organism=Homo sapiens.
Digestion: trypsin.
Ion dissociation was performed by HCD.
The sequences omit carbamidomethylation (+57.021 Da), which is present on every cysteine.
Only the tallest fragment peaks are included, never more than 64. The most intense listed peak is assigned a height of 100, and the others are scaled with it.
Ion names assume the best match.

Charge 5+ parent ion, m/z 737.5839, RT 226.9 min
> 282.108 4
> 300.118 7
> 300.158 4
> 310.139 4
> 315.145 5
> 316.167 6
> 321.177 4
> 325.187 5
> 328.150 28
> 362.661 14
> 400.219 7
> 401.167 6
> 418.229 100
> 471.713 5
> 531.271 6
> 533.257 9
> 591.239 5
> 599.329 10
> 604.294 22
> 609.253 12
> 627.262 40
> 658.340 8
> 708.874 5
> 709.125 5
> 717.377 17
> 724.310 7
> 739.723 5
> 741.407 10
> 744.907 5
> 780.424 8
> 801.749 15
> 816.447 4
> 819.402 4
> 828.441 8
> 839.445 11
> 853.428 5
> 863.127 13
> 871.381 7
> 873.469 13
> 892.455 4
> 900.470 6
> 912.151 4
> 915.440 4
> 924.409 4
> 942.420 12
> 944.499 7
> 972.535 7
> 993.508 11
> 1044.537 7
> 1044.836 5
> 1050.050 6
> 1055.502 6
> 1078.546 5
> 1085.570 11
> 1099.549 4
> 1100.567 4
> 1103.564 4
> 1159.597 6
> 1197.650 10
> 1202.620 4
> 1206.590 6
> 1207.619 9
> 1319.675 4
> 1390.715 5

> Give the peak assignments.
* 321.177 = y_3 +SSK
* 418.229 = y_4 +P
* 533.257 = y_5 +D
* 604.294 = y_6 +A
* 717.377 = y_7 +I
* 816.447 = y_8 +V
* 873.469 = y_9 +G
* 972.535 = y_10 +V
* 1197.650 = y_12 +PQ
* 599.329 = y_12++
* 744.907 = y_14++ +YK
* 739.723 = y_20+++
* 801.749 = y_21+++ +W
* 839.445 = y_22+++ +I
* 863.127 = y_23+++ +A
* 912.151 = y_24+++ +F
* 944.499 = y_25+++ +P
* 853.428 = b_8
* 400.219 = y_4-H2O
* 1100.567 = y_20-NH3++
* 282.108 = internal-PSD-H2O
* 300.118 = internal-PSD
* 300.158 = internal-IAD
* 310.139 = internal-PET-H2O
* 315.145 = internal-WQ
* 316.167 = internal-PFA
* 325.187 = internal-PQV
* 328.150 = internal-PET
* 401.167 = internal-TPSD
* 627.262 = internal-PETPSD

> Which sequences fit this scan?
LLPETPSDPFAIWQITDRDYKPQVGVIADPSSK
Confidence: almost certain
Next best: none

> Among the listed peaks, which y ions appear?
y3, y4, y5, y6, y7, y8, y9, y10, y12, y14, y20, y21, y22, y23, y24 and y25.